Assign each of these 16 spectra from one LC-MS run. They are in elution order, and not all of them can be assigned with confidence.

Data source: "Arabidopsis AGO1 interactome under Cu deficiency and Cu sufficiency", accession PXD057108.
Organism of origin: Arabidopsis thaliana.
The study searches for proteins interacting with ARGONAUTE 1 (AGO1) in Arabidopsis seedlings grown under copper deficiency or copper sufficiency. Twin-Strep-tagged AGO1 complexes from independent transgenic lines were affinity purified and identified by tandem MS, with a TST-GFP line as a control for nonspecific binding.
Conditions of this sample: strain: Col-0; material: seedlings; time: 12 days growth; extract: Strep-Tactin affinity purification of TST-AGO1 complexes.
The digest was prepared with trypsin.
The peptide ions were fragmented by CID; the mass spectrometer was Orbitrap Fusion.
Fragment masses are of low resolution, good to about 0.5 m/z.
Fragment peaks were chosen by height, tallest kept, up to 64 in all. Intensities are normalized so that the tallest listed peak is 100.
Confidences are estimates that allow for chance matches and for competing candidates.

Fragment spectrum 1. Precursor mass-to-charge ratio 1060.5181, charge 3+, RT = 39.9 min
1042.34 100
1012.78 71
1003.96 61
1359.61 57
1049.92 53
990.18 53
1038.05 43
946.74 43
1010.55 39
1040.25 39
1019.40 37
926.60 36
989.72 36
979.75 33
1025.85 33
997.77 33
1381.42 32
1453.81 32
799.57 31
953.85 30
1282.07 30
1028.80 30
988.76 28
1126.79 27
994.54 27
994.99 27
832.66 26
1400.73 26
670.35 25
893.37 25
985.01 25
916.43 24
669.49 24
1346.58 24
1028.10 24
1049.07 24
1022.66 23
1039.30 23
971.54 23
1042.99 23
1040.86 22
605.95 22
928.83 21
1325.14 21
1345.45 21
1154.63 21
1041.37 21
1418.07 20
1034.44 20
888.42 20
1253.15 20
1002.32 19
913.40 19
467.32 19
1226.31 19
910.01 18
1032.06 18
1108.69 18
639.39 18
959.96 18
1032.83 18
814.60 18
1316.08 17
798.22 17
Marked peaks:
926.60 → y26+++
1453.81 → y27++
1282.07 → y24++
1126.79 → y20++
832.66 → y14++
669.49 → y11++
1042.99 → b21-H2O++
1040.86 → y18++
1325.14 → y25++
1253.15 → y23++
Interpretation: ATTEQSGPVGGDN(deam)VDSNVLPYC(cam)SINKAEKK
Estimated confidence: 0.15
Lower-ranked matches: ATTEQSGPVGGDNVDSN(deam)VLPYC(cam)SINKAEKK - 0.15; ATTEQSGPVGGDNVDSNVLPYC(cam)SIN(deam)KAEKK - 0.10; ATTEQSGPVGGDNVDSNVLPYC(cam)SINKAEKK at M+1 - 0.05

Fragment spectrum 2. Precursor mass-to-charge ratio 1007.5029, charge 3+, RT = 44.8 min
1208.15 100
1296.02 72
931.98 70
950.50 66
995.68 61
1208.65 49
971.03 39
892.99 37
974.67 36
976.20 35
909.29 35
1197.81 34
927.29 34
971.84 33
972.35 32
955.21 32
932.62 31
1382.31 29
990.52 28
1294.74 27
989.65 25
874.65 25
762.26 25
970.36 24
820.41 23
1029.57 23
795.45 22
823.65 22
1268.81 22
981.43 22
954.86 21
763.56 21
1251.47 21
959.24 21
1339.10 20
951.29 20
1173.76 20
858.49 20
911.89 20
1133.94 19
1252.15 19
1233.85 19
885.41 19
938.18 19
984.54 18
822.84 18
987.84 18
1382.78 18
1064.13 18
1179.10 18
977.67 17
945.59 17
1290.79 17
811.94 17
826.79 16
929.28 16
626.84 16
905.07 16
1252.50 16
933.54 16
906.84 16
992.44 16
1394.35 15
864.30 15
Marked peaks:
1208.15 → y25++
892.99 → y28+++
955.21 → y30+++
1382.31 → y29++
820.41 → y10+
763.56 → y9+
1251.47 → b26++ or y26++
1339.10 → y28++
858.49 → y18++
822.84 → y17++
987.84 → b20++
1179.10 → b24++
1290.79 → y14+
Interpretation: SAVSSSSPSSSDPEAPKQ(deam)PFIIGVSGGTASGK
Estimated confidence: 0.50
Lower-ranked matches: SAVSSSSPSSSDPEAPKQPFIIGVSGGTASGK at M+1 - 0.30
The 1 Da shift has two readings: isotope or deamidation.

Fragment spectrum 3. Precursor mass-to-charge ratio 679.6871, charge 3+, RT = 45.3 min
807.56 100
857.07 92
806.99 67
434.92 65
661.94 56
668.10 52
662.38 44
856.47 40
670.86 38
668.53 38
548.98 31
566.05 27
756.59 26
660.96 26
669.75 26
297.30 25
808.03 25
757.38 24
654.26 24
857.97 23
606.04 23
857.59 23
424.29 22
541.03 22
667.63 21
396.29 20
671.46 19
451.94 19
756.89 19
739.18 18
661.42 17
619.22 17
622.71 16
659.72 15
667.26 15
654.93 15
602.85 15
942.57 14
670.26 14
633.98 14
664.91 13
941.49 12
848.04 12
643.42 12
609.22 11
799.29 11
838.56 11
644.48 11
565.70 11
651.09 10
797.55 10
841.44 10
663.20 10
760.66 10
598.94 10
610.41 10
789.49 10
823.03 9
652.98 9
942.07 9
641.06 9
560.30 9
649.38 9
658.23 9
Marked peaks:
806.99 → y13++
856.47 → y14++
756.59 → y12++
654.26 → y10++ or b7-H2O+
606.04 → y9++
424.29 → b5+
739.18 → y5+
941.49 → b10+ or y16++
598.94 → b12++
649.38 → b13++
Interpretation: GPGLVTFGPDRVTEFC(cam)KR at M+1
Estimated confidence: 0.99
Lower-ranked matches: n/a
Modified residues: carbamidomethylation on C16
Calculated mass: 2035.0309 Da
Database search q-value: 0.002
Order not shown by the fragments: G1-L4, F7-P9, D10-V12, E14-R18

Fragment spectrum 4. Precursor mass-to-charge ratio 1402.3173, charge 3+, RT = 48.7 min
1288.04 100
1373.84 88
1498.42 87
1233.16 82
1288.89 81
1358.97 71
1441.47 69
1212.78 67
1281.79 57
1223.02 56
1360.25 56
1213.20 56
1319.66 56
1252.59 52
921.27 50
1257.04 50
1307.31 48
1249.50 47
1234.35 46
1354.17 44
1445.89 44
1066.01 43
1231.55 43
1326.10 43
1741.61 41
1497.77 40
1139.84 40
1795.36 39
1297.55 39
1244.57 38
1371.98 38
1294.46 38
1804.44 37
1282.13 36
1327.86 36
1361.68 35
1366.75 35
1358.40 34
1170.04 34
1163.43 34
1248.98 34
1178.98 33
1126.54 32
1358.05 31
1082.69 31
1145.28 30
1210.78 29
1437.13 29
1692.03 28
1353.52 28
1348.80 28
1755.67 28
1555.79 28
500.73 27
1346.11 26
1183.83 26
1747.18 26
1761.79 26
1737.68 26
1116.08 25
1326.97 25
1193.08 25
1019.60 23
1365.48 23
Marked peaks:
1257.04 → y23++
1741.61 → y15+
1497.77 → b27++
1082.69 → y9+
1210.78 → y10+
1692.03 → b14+
1353.52 → b36+++ or y36-H2O+++
1755.67 → b32++
1555.79 → y13+
1116.08 → b20-H2O++
1193.08 → y21++
Interpretation: KLENLESEILEQQHAGSIDNDVSVDDDKNASDYC(cam)QPK at M+1
Estimated confidence: 0.40
Lower-ranked matches: KLENLESEILEQQ(deam)HAGSIDNDVSVDDDKNASDYC(cam)QPK - 0.05; KLENLESEILEQQHAGSIDN(deam)DVSVDDDKNASDYC(cam)QPK - 0.05

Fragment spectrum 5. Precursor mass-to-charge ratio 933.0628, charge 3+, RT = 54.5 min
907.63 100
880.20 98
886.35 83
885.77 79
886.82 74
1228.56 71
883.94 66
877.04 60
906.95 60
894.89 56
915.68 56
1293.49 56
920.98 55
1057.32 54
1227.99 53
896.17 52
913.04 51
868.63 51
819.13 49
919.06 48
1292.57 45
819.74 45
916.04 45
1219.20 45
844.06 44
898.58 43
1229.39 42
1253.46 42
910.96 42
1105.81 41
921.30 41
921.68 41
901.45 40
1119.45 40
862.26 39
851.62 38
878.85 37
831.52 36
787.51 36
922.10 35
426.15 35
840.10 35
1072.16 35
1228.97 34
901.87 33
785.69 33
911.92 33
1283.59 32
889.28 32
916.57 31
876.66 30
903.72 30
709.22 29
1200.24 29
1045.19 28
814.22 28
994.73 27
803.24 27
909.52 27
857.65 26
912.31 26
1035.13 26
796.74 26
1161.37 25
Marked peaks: no ion series assigned
Interpretation: no reliable match

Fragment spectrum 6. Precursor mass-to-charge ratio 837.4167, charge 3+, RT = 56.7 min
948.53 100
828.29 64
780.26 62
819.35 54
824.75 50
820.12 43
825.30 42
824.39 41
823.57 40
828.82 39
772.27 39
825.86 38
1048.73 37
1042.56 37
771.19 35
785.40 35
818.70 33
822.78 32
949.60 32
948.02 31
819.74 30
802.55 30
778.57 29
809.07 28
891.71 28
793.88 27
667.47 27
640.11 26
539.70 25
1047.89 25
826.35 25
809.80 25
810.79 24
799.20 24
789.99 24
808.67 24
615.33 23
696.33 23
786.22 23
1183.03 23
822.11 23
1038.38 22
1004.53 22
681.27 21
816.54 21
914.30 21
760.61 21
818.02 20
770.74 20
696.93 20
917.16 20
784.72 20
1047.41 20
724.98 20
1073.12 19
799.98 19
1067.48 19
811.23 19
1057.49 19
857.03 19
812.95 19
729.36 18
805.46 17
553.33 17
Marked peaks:
948.53 → y9+
949.60 → y9+ iso1
948.02 → y18++
778.57 → b6+
809.07 → y16++
891.71 → y8+
640.11 → b11++
615.33 → b5+
696.33 → b12++
1004.53 → y19++
760.61 → y7+
1073.12 → y20++
Interpretation: GFC(cam)HLYDGQEALAVGMEAAITKK at M+1
Estimated confidence: 0.80
Lower-ranked matches: GFC(cam)HLYDGQEAVAIGMEAAITKK at M+1 - 0.15
Another sequence also explains some of the peaks.

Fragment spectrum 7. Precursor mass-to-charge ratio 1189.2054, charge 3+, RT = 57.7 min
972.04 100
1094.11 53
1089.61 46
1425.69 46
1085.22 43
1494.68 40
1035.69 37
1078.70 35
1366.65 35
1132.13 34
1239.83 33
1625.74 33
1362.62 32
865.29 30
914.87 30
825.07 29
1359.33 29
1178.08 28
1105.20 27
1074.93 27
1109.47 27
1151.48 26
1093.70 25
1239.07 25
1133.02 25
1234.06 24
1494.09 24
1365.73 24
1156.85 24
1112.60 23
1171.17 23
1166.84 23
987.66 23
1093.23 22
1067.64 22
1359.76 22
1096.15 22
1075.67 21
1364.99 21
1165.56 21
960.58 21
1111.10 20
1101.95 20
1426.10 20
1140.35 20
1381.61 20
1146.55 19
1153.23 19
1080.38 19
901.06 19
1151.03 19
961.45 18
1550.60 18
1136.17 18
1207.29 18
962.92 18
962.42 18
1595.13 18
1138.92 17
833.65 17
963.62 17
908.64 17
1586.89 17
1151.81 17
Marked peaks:
1089.61 → b9+
1035.69 → b19++
1078.70 → y10+
1362.62 → b12-H2O+
865.29 → y8+
914.87 → b17++
1239.07 → y24++
1166.84 → y22++
987.66 → y18++
1093.23 → y21++
1165.56 → y32+++
960.58 → b8+
1146.55 → b10+
Interpretation: AFFDVHDQEGSFPGGVHLEMTGQNVTEC(cam)VGGSR at M+1
Estimated confidence: 0.75
Lower-ranked matches: AFFDVHDQEGSFPGGVHLEMTGQ(deam)NVTEC(cam)VGGSR - 0.05
The 1 Da shift has two readings: isotope or deamidation.

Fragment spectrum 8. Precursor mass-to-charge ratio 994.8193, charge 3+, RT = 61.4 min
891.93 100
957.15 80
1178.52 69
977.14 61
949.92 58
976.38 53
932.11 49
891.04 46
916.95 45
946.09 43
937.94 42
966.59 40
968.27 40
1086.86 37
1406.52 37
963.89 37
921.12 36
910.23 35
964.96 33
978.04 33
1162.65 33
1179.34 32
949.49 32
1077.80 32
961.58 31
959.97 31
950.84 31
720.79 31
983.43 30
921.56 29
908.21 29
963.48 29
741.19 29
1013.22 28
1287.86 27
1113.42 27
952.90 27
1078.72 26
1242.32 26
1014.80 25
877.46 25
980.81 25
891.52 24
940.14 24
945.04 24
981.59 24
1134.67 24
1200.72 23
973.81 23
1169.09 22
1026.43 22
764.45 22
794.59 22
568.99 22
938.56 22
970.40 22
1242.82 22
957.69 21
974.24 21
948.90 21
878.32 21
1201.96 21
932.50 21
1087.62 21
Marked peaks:
891.93 → y16++
1178.52 → y21++
1406.52 → y25++
1077.80 → y19++
1113.42 → y9+
1242.32 → y22++
1134.67 → y20++
764.45 → y6+
948.90 → y17++
Interpretation: VALDTQSLEEDPDSGKLADFSPLTN(deam)YR
Estimated confidence: 0.70
Lower-ranked matches: n/a

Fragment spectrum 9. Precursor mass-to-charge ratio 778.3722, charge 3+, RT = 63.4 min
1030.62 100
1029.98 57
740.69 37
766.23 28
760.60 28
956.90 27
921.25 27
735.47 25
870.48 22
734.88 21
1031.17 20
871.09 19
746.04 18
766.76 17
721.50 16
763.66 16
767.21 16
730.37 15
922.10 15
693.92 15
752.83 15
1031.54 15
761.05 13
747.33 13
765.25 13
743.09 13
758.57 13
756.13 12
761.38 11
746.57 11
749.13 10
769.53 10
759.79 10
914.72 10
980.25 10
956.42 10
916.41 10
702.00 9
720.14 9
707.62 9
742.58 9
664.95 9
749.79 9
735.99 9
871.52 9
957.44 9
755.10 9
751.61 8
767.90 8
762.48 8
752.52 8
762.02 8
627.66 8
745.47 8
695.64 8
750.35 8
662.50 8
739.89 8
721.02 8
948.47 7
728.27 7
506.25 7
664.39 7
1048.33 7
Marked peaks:
1029.98 → y19++
740.69 → y20+++
921.25 → y17++
870.48 → y16++
956.42 → y18++
745.47 → y7+
Interpretation: IC(cam)FATC(cam)FDSGILSDLQGKDGK at M+1
Estimated confidence: 0.75
Lower-ranked matches: n/a

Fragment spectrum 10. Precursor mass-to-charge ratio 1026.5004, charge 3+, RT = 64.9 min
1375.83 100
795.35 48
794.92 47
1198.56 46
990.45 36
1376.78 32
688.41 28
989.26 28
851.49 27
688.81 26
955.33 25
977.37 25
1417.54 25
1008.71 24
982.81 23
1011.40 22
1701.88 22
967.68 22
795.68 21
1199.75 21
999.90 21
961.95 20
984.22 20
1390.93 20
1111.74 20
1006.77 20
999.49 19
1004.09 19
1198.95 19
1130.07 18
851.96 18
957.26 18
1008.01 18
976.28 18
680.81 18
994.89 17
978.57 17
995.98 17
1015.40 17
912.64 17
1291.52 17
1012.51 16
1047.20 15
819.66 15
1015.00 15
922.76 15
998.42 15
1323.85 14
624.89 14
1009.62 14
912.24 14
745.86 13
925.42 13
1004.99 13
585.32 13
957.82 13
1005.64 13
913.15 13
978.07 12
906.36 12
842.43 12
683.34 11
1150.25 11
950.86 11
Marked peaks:
1375.83 → y13+
795.35 → b13++
1376.78 → y13+ iso1
688.41 → y13++
851.49 → b14++
1417.54 → b25++
1701.88 → b14+
680.81 → b11++
819.66 → y7+
585.32 → y5+
Interpretation: SGYFNEKLEEYVEIPSDSGISFNVQPK at M+1
Estimated confidence: 0.45
Lower-ranked matches: SGYFN(deam)EKLEEYVEIPSDSGISFNVQPK - 0.10
The 1 Da shift has two readings: isotope or deamidation.

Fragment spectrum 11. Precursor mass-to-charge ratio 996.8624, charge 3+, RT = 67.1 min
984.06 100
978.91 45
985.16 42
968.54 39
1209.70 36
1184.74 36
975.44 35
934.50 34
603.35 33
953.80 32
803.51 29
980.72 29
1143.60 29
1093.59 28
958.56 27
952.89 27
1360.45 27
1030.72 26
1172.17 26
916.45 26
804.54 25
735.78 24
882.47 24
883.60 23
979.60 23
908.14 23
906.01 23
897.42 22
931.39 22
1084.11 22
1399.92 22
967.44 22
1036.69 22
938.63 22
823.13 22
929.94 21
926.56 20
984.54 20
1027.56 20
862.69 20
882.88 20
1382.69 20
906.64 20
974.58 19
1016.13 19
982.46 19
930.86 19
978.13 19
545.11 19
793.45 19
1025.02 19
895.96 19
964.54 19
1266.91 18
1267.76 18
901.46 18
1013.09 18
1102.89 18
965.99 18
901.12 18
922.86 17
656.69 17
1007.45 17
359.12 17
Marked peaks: no ion series assigned
Interpretation: no confident match

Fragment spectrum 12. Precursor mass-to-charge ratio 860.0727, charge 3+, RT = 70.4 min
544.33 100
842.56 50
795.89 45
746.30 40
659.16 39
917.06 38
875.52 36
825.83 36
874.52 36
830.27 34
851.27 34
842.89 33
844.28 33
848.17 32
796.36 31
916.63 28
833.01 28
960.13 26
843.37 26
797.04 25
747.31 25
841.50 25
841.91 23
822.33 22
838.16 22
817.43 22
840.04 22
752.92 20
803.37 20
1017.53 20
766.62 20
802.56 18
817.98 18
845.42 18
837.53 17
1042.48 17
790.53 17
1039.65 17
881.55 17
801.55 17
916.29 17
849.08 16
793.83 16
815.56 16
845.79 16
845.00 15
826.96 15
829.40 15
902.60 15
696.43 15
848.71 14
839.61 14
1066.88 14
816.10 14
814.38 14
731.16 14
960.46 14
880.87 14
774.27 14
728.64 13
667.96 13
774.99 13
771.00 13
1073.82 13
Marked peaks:
544.33 → y5+
795.89 → b13++
746.30 → y7+
659.16 → y6+
874.52 → y9+
916.63 → b16++
960.13 → b17++
747.31 → y7+ iso1
817.43 → y8+
1017.53 → b18++
880.87 → b15++
Interpretation: EYFAEAITNMYKELGASDPSANR at M+1
Estimated confidence: 0.90
Lower-ranked matches: n/a
Modified residues: none
Calculated mass: 2576.1853 Da
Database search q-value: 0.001
Order not shown by the fragments: E1-E13, P19-R23

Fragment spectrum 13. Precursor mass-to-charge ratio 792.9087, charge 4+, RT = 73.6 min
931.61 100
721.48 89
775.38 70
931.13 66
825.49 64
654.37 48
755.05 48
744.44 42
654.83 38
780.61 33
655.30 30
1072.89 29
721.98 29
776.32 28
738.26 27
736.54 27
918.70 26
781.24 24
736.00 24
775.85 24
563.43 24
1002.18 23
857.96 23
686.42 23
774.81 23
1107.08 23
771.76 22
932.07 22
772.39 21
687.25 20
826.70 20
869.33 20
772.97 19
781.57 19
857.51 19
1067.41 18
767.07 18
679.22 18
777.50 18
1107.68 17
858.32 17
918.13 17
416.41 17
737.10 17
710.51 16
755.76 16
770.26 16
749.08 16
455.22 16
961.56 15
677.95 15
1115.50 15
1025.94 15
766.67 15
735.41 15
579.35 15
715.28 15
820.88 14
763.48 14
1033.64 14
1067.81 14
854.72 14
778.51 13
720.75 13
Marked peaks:
931.13 → b16++
825.49 → y7+
744.44 → b20+++
654.83 → y12++
1072.89 → b19++
736.00 → b13++
563.43 → y5+
686.42 → b12++
857.51 → b15++
710.51 → y6+
579.35 → b10++
Interpretation: TDKIKDEDIVTLVDQFPGQ(deam)SIDFFGALR
Estimated confidence: 0.40
Lower-ranked matches: TDKIKDEDIVTLVDQ(deam)FPGQSIDFFGALR - 0.35; TDKIKDEDIVTLVDQFPGQSIDFFGALR at M+1 - 0.10

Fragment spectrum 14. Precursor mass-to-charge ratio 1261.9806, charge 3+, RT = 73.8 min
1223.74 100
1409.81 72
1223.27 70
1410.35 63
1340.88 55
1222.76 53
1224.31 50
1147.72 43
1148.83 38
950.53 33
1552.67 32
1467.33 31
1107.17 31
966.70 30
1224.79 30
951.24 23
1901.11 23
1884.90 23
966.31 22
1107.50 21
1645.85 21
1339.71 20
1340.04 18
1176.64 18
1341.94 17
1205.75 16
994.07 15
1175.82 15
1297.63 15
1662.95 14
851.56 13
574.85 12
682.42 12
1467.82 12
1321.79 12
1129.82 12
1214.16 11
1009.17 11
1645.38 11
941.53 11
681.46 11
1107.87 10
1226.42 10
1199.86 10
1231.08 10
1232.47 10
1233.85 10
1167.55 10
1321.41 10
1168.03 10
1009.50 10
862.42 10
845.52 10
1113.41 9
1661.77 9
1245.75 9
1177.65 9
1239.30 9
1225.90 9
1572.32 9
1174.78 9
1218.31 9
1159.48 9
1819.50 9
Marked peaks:
1409.81 → y26++
1223.27 → y23++
1147.72 → y10+
1148.83 → y10+ iso1
1552.67 → y29++
1467.33 → y27++
966.70 → b11+
951.24 → y17++
1901.11 → y17+
1339.71 → b14+
1176.64 → b13+
851.56 → b10+
1321.79 → b14-H2O+
1645.38 → y31++
681.46 → b8+
1167.55 → y33+++
1245.75 → y11-NH3+
1177.65 → b13+ iso1
1174.78 → y22++
1819.50 → b36++
Interpretation: IGGGPLGEGLDPLYPGGAFDPLN(deam)LAEDPEAFSELKVK
Estimated confidence: 0.45
Lower-ranked matches: n/a

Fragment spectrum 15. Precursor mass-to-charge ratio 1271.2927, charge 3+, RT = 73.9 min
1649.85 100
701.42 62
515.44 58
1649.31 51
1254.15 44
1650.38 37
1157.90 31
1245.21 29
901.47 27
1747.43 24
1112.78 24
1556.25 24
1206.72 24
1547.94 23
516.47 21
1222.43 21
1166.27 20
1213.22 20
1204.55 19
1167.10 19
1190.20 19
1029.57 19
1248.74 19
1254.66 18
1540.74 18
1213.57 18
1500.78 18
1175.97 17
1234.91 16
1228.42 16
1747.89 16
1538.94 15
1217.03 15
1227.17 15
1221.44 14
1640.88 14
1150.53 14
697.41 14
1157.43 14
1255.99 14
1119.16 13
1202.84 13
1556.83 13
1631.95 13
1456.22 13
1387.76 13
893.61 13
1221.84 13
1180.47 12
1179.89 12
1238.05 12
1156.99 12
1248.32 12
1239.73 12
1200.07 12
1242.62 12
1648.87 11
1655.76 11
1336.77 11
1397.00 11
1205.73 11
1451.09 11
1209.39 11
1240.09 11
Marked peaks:
701.42 → y7+
515.44 → y5+
1649.31 → b32++
901.47 → y9+
1747.43 → b34++
1556.25 → b30++
516.47 → y5+ iso1
1029.57 → y10+
1248.74 → y23++
1254.66 → y12-NH3+
1540.74 → b16-H2O+ or y29++
1213.57 → b24++
1500.78 → y14-NH3+
1456.22 → b28++
893.61 → b18++
1242.62 → y36+++
1655.76 → b17-NH3+
Interpretation: STTAGEADPGKSLTLENLFGSAFMN(deam)ELQSIGEPVSGR
Estimated confidence: 0.45
Lower-ranked matches: STTAGEADPGKSLTLENLFGSAFMNELQSIGEPVSGR at M+1 - 0.25; STTAGEADPGKSLTLEN(deam)LFGSAFMNELQSIGEPVSGR - 0.10

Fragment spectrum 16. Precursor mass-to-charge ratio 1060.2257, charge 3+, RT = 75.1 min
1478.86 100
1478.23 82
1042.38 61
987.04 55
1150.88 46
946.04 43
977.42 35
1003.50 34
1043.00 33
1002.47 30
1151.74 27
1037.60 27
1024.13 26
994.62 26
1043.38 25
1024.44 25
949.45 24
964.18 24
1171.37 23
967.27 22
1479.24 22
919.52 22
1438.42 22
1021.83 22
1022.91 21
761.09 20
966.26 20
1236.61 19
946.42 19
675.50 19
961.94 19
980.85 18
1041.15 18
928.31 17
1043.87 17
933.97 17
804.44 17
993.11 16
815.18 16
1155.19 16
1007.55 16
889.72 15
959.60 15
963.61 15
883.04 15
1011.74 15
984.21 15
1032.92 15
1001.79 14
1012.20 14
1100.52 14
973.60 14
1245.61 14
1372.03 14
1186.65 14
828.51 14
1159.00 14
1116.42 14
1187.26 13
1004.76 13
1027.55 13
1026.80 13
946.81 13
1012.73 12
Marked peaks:
1478.23 → b31-H2O++
1150.88 → b24++
1002.47 → y11-H2O+
949.45 → y10+
973.60 → b20++
Interpretation: ALGLPNAIDGTLVGNLSPELVLAAADSAETVDA at M+1
Estimated confidence: 0.35
Lower-ranked matches: ALGLPN(deam)AIDGTLVGNLSPELVLAAADSAETVDA - 0.20
The 1 Da shift has two readings: isotope or deamidation.